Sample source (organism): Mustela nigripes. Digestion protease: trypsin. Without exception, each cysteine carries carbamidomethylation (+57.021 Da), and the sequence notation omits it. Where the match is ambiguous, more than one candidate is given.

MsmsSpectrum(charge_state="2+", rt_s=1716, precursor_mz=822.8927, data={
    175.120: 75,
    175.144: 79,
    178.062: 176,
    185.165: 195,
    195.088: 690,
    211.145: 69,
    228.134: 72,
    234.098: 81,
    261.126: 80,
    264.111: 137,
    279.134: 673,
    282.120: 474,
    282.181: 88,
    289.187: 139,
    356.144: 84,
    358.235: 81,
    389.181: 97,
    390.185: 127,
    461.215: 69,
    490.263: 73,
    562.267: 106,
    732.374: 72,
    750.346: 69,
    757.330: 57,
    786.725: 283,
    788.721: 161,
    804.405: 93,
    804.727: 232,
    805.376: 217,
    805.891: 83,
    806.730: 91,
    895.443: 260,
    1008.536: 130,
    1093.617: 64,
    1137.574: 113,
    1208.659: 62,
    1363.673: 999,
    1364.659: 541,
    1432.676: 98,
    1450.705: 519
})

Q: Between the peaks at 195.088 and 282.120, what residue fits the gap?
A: Difference 87.032, in line with serine (S) (residue mass 87.032).

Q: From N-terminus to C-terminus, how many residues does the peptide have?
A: It contains 14 residues.

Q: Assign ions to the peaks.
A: y1 +R at 175.120 | y6 at 732.374 | y7 +Y at 895.443 | y8 +I at 1008.536 | y9 +E at 1137.574 | y11 +PE at 1363.673 | y12 +S at 1450.705 | b2 +GH at 195.088 | b3 +S at 282.120 | b7 at 750.346 | y12-H2O at 1432.676 | b3-H2O at 264.111 | LN internal at 228.134 | PEE internal at 356.144

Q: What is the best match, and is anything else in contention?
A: GHSPEEIYQMALNR - firm

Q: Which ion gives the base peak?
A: The peak at m/z 1363.673 is y11: the last 11 residues (PEEIYQMALNR), charge 1+.

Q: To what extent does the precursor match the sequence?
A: -1.1 ppm, based on a calculated m/z of 822.8936.

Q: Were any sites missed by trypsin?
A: No missed cleavages.